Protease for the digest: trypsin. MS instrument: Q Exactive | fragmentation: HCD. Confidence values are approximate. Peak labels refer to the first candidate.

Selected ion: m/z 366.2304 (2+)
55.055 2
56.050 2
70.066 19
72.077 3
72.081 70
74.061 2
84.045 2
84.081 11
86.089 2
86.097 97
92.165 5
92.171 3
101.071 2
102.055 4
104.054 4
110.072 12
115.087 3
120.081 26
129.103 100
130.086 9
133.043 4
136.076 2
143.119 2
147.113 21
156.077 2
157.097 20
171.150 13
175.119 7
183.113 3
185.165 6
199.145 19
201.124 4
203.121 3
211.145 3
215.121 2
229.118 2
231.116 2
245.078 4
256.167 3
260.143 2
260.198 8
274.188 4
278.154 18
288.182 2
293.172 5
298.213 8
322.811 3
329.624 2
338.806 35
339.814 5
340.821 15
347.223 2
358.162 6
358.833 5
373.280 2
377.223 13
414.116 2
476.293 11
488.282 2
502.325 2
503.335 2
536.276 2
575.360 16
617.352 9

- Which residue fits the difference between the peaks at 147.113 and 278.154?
  The peaks are 131.041 apart, matching methionine (M) with residue mass 131.040.

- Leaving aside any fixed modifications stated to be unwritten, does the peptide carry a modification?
  No modification to report.

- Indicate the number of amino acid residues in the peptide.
  It has 7 residues.

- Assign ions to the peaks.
  147.113 [y1 +K], 278.154 [y2 +M], 377.223 [y3 +V], 476.293 [y4 +V], 575.360 [y5 +V], 288.182 [y5^2], 157.097 [b2 +GV], 256.167 [b3 +V], 130.086 [y1-NH3], 260.143 [y2-H2O], 129.103 [a2], 171.150 [VV-CO internal], 199.145 [VV internal], 203.121 [VM-CO internal], 231.116 [VM internal], 298.213 [VVV internal], 72.081 [V immonium], 84.081 [K-NH3 immonium], 104.054 [M immonium]

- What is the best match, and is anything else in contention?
  1) GVVVVMK (confidence 99%)

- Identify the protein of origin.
  Large ribosomal subunit protein eL28 (Rpl28, P41105), residues 59 to 65.

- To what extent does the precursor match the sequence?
  +7.0 ppm, based on a calculated m/z of 366.2278.